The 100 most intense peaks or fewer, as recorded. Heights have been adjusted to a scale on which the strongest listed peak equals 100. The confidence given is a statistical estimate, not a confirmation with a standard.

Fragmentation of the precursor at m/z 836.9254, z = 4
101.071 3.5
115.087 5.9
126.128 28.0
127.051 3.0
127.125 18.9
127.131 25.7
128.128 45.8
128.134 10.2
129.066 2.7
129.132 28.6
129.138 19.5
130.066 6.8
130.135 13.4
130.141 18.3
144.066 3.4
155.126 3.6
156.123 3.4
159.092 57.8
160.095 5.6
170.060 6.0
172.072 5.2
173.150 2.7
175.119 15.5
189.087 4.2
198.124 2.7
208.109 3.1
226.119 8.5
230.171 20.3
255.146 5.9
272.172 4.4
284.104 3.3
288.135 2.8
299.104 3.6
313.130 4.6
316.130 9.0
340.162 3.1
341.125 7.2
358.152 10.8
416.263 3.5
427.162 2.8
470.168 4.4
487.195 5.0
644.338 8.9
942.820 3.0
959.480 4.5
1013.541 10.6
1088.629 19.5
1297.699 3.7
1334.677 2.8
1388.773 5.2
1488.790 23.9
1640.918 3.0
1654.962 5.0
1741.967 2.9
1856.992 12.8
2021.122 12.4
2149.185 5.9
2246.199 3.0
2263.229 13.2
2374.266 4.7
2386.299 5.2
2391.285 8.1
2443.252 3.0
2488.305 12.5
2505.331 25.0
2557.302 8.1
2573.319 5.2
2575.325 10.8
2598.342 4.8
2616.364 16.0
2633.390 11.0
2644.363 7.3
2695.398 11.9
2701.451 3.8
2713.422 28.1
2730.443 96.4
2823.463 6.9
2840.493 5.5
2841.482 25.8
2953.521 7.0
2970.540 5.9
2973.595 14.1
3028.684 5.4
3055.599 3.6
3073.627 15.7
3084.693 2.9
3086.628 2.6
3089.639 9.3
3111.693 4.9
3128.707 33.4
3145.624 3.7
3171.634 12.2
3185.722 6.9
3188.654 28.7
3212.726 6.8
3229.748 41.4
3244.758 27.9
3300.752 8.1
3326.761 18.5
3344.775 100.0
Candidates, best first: {"GNWEQPQNQNQTQHK[TMT6plex]QRPQATAEQIR": 0.99}
Formula: C137[13C]4H223N48[15N]O46; Monoisotopic mass: 3343.6721 Da; Bonds covered: 15 of 25; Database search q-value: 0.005; Source protein: Ubiquitin-associated protein 2-like (UBAP2L, Q14157); Order not shown by the fragments: G1-N2, T12-H14, Q16-R17, P18-E23, Q24-I25
Annotated peaks: y1 175.119; y3 416.263; y9 1013.541; y11 1297.699; y12 1654.962; y15 2021.122; y16 2149.185; y17 2263.229; y18 2391.285; y19 2505.331; y20 2633.390; y21 2730.443; b2 172.072; b3 358.152; b4 487.195; y17-NH3 2246.199; y18-NH3 2374.266; y19-NH3 2488.305; y20-NH3 2616.364; y21-NH3 2713.422; y22-H2O 2840.493; y22-NH3 2841.482; y23-NH3 2970.540; b3-NH3 341.125; b4-NH3 470.168; int(PQN) 340.162; imm(Q) 101.071; imm(W) 159.092; tag ion 230.171; reporter 126.128; reporter 127.125; reporter 127.131; reporter 128.128; reporter 128.134; reporter 129.132; reporter 129.138; reporter 130.135; reporter 130.141; imm(W) isotope 160.095

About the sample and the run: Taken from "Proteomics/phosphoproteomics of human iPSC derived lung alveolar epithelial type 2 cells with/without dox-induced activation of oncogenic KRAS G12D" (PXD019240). The sample originates from Homo sapiens. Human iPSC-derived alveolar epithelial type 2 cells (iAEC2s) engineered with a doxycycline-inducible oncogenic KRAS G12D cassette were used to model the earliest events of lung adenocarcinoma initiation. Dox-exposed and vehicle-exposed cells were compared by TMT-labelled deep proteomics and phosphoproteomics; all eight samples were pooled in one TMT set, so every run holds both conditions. Conditions of this sample: strain: iPSC line with NKX2-1 GFP and SFTPC tdTomato reporters; material: iPSC-derived alveolar epithelial type 2 cells; genotype: doxycycline-inducible KRAS G12D in AAVS1; extract: whole proteome; tmt mix: doxycycline vs vehicle. Digestion enzyme: trypsin. Data acquired on Q Exactive HF-X. Processing: isotope clusters collapsed and converted to charge 1; other peaks left as measured.